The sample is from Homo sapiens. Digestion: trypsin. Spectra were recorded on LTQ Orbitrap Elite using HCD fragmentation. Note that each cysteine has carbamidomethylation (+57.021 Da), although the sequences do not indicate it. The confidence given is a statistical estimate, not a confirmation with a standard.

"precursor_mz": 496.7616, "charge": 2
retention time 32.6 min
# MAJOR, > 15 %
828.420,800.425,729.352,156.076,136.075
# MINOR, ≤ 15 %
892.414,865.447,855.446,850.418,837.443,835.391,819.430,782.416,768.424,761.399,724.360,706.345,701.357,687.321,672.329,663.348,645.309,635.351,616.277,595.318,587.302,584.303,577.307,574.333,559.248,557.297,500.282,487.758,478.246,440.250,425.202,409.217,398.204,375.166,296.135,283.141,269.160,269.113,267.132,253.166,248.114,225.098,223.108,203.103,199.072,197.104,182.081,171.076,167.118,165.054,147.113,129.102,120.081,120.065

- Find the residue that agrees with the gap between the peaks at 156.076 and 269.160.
  The two peaks differ by 113.084; this matches leucine or isoleucine (L/I), residue mass 113.084.

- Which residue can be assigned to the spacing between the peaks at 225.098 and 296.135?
  The residue mass of alanine (A) is 71.037, which matches the gap of 71.037.

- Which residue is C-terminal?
  Histidine, i.e. H.

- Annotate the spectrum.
  156.076	y1 +H
269.160	y2 +L
398.204	y3 +E
584.303	y5 +SV
768.424	y7 +AL
225.098	b2 +HS
296.135	b3 +A
409.217	b4 +L
595.318	b6 +SV
724.360	b7 +E
837.443	b8 +L
577.307	b6-H2O
706.345	b7-H2O
819.430	b8-H2O
197.104	a2
487.758	parent-H2O++

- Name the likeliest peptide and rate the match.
  HSALSVELH
Conf.: firm